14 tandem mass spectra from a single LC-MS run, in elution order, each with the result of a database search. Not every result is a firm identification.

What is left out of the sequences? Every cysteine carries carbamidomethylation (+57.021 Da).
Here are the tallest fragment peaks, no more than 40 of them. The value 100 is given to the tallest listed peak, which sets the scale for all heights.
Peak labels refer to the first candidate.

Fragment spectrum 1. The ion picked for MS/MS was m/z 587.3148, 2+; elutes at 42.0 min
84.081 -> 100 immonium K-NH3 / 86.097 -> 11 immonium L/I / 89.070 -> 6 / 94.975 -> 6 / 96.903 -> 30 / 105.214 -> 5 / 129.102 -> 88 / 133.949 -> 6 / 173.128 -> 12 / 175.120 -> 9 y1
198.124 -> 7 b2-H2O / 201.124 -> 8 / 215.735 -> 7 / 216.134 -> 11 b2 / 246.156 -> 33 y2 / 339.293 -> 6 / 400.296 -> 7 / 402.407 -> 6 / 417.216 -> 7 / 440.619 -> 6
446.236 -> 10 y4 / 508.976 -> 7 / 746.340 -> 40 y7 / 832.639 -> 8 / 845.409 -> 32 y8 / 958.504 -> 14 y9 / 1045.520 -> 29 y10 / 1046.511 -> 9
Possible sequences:
1. KSIVNADAEAR, probability 99%

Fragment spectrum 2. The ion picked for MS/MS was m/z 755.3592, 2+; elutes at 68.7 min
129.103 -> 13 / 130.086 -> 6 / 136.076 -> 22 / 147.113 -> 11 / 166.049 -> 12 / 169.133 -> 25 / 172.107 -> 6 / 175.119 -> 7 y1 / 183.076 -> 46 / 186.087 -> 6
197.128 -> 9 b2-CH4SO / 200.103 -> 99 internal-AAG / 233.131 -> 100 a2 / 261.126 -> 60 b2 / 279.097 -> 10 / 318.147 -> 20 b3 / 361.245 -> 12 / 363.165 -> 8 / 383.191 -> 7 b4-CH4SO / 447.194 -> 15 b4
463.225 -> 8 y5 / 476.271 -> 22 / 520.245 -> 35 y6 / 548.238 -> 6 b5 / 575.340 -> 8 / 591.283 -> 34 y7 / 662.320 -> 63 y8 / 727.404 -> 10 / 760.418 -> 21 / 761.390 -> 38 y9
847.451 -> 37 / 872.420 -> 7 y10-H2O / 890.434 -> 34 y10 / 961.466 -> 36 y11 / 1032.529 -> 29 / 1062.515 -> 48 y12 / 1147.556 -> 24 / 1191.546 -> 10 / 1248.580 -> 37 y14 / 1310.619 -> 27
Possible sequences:
1. M(ox)LGETAEVAAGSSGGR selected as M+1, probability 99%

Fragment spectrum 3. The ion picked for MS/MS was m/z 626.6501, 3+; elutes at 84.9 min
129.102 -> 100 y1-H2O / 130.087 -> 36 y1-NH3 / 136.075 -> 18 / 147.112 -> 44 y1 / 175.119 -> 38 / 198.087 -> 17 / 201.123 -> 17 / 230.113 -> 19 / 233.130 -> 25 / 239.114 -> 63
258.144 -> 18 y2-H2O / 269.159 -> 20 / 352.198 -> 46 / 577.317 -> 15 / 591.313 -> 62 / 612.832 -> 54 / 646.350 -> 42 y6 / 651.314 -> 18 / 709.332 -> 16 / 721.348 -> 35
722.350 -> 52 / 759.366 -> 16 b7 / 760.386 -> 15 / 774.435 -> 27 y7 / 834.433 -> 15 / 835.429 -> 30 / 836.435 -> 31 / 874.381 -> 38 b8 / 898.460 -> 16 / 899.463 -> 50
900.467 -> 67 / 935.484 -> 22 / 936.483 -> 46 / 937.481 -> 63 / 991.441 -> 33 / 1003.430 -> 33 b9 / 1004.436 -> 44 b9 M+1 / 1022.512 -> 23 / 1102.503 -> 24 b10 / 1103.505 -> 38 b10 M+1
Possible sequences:
1. SSRDEALDEVKGEIAEK selected as M+2, probability 90%

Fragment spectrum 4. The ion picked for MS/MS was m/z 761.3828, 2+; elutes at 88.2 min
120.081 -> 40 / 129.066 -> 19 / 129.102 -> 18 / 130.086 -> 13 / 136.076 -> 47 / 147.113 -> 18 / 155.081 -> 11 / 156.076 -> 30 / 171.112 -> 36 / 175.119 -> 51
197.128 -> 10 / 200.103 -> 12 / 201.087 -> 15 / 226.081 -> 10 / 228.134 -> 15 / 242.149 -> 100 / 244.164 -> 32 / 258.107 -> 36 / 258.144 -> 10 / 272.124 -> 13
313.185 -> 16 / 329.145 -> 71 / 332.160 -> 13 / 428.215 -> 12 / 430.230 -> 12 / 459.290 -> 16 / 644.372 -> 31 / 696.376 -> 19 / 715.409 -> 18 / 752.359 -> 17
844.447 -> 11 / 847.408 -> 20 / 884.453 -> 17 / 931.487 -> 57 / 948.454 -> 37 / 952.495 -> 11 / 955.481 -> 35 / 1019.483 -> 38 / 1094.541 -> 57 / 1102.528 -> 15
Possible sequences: no confident match

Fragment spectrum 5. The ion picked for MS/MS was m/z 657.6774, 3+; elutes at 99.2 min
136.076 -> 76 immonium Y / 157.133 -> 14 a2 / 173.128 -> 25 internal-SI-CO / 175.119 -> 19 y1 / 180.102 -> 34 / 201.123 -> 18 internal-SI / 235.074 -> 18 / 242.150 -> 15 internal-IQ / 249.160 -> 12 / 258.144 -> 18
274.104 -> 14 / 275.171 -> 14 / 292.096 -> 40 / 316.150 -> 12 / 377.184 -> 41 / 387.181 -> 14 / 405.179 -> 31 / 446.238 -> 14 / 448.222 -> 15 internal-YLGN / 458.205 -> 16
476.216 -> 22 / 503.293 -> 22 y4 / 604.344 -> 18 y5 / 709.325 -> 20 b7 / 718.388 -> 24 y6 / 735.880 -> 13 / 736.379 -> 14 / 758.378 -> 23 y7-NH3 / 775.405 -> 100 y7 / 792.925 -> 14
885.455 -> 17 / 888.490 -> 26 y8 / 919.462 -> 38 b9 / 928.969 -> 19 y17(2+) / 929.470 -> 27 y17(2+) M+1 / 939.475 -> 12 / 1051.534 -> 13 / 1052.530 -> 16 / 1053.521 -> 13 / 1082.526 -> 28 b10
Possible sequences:
1. IAQGSHDPLYLGNTSIQR selected as M+1, probability 99%

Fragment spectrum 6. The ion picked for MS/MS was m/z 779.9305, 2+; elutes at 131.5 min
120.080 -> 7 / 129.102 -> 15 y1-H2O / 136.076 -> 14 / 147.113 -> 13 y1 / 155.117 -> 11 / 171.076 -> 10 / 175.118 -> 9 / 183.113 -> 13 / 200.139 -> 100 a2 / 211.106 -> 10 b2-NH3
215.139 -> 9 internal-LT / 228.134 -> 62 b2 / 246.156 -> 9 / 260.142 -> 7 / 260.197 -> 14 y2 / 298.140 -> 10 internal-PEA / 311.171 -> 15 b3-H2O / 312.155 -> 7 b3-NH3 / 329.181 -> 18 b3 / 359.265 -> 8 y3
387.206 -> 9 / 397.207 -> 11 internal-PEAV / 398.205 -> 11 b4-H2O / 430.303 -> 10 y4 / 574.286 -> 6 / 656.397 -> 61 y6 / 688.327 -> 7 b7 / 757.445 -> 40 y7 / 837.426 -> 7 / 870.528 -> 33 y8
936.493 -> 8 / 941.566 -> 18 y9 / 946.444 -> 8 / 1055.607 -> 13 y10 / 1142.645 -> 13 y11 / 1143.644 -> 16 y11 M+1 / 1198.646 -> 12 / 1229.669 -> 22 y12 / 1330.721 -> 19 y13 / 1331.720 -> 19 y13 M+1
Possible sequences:
1. NLTSSNALTPEAVLK selected as M+1, probability 99%

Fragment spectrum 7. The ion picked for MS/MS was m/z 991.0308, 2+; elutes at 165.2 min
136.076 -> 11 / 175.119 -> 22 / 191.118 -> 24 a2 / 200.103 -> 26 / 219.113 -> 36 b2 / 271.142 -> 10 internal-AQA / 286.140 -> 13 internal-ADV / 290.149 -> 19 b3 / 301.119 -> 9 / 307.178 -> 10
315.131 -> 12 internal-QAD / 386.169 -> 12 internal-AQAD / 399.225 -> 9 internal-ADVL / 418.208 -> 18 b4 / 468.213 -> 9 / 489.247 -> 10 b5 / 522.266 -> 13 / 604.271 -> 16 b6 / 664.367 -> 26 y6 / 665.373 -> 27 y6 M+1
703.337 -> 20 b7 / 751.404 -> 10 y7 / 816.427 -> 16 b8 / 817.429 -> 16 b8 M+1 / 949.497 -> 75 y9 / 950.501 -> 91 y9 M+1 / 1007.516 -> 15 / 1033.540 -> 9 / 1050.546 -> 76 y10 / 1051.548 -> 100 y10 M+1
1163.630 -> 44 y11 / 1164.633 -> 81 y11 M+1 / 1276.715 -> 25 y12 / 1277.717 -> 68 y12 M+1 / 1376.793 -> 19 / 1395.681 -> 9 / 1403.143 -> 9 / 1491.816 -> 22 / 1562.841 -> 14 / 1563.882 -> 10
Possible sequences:
1. AFAQADVLITPTSPTTAFK selected as M+2, probability 99%

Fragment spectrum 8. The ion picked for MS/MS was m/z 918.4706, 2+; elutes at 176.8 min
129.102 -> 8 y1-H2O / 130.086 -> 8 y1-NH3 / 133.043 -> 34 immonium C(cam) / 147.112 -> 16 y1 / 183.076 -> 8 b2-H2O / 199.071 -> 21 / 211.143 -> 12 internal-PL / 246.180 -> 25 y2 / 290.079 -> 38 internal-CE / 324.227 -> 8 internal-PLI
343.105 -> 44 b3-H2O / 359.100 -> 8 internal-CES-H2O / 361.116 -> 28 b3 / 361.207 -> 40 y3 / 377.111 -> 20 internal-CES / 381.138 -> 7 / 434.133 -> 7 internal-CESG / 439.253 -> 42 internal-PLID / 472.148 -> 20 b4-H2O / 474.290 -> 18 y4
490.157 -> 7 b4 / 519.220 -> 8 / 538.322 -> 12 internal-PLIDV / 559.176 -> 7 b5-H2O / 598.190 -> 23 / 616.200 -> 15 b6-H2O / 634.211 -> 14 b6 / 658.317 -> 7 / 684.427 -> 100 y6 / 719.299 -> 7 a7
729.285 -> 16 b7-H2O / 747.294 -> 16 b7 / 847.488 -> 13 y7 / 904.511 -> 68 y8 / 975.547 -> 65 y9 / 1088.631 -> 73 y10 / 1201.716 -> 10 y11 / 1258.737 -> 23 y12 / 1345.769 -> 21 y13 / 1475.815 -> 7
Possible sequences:
1. EACESGILAGYPLIDVK selected as M+1, probability 99%

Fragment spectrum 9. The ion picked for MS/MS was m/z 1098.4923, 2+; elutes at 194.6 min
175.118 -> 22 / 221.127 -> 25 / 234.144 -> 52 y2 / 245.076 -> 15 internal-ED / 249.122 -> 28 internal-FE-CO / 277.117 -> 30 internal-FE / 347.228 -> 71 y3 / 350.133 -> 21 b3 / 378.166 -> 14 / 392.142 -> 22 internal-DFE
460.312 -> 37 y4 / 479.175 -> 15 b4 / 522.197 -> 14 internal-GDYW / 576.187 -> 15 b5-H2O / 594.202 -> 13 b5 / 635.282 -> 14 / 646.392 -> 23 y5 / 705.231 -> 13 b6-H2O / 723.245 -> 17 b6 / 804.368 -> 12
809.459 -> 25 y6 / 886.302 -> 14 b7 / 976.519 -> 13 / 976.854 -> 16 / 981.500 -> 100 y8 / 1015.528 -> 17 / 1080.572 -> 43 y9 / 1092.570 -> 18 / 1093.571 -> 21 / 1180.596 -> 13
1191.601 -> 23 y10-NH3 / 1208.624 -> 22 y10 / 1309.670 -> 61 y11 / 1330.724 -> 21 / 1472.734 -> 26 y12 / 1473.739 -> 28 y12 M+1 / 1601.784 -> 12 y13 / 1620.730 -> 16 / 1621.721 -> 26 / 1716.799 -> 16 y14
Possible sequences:
1. SDFEDEYTQVGDYWILSK selected as M+1, probability 99%

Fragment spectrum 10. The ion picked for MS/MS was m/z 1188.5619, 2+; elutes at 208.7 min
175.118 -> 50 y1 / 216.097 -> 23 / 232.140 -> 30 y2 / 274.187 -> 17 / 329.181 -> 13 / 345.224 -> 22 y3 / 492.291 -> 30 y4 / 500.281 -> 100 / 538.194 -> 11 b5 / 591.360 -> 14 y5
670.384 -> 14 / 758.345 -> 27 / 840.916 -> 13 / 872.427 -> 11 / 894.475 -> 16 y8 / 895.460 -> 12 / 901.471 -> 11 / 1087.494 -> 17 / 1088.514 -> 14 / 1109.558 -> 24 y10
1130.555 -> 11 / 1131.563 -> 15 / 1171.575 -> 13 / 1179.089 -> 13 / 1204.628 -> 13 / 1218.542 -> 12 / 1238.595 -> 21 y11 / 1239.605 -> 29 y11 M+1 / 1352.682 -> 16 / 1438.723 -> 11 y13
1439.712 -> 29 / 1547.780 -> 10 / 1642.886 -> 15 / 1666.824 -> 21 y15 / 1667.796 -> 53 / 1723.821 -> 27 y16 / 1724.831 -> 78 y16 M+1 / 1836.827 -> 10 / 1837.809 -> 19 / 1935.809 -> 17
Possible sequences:
1. FGMSDLGPMSLESQSSEVFLGR selected as M+2, probability 99%

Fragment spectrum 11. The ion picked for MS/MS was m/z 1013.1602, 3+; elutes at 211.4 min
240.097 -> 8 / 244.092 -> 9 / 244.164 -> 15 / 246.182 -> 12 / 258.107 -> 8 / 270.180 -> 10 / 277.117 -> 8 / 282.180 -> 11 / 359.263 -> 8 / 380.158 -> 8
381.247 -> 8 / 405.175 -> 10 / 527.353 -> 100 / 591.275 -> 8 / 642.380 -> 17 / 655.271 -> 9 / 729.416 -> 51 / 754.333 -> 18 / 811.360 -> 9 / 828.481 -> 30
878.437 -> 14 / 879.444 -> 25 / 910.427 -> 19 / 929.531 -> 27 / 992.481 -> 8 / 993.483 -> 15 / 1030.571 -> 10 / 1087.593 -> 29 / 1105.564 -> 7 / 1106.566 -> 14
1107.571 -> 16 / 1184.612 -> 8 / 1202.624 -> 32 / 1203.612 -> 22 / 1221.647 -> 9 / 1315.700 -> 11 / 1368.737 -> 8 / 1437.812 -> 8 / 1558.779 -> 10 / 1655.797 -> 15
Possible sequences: not identified

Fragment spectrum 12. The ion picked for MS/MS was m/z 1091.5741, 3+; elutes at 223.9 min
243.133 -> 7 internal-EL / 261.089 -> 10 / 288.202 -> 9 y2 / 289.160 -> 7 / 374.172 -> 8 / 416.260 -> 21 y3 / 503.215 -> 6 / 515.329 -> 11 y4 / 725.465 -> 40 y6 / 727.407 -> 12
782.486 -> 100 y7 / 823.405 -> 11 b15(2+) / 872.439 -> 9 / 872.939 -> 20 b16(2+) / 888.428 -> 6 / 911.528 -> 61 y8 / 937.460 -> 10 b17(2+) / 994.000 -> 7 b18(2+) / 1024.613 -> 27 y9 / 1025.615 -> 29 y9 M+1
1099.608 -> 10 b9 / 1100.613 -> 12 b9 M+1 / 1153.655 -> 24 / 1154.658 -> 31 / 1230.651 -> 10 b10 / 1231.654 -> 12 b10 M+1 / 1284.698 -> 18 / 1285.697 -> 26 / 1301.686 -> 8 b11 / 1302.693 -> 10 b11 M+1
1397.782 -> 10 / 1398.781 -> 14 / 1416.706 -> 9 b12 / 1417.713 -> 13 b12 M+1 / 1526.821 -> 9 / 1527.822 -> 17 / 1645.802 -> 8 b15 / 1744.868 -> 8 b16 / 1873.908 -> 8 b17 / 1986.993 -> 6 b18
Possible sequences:
1. VLDELRPYLMADGGN(deam)VELM(ox)DIEGPIVQLR, probability 90%

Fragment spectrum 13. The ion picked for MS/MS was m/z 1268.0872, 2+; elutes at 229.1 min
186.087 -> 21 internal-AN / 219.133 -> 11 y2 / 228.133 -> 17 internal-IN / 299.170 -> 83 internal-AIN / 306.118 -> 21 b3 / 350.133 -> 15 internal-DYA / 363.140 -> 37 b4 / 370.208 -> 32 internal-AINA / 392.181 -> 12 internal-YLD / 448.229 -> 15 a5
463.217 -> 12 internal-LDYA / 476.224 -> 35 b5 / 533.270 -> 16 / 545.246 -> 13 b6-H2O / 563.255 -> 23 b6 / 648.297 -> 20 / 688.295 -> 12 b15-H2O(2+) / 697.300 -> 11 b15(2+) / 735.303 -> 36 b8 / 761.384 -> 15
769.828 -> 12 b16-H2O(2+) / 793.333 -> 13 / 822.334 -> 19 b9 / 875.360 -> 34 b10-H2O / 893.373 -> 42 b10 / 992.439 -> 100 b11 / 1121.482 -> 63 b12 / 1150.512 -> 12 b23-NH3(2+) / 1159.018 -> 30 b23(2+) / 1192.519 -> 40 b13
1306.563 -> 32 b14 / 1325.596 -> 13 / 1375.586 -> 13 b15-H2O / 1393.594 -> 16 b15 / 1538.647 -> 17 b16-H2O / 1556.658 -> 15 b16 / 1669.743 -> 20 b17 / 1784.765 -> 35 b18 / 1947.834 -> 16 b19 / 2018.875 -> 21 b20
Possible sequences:
1. AN(-nh3)HGLSGDSAVEANSYLDYAINALS, probability 70%

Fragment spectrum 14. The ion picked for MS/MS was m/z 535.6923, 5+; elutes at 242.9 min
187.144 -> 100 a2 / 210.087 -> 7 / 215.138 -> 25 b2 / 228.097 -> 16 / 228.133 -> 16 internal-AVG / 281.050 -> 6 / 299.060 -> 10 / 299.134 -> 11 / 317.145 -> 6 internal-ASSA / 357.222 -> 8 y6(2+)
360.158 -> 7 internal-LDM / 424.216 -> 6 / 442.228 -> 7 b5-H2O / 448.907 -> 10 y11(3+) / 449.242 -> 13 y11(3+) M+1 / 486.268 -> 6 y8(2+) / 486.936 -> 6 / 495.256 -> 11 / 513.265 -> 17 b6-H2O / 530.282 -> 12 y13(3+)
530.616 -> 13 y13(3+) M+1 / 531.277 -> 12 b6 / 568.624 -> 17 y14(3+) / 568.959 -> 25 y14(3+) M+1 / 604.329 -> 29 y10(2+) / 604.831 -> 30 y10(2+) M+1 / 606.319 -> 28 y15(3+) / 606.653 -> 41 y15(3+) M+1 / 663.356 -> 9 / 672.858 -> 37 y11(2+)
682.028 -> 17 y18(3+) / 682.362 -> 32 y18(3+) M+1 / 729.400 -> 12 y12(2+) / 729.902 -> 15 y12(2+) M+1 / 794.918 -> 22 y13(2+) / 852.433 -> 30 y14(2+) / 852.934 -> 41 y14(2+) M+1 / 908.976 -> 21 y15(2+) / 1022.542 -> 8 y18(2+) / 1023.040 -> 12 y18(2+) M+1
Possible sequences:
1. TLASSAVGGILDMIHHVEQ(deam)TAPLRR selected as M+1, probability 85%

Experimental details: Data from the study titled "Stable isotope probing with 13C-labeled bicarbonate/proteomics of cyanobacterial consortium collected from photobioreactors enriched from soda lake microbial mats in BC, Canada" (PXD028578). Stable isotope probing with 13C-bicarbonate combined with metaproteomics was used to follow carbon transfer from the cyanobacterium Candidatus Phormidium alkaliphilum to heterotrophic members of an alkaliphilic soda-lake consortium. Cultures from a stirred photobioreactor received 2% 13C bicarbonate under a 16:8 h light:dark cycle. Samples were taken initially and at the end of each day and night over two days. Recorded for this sample: organism: cyanobacterial consortium (Candidatus Phormidium alkaliphilum with heterotrophic bacteria); material: cell pellet; treatment: 13C-bicarbonate (2% 13C); setting: stirred photobioreactor, 16:8 h light:dark. Protein cleavage by trypsin. Mass spectrometer Q Exactive, fragmentation HCD.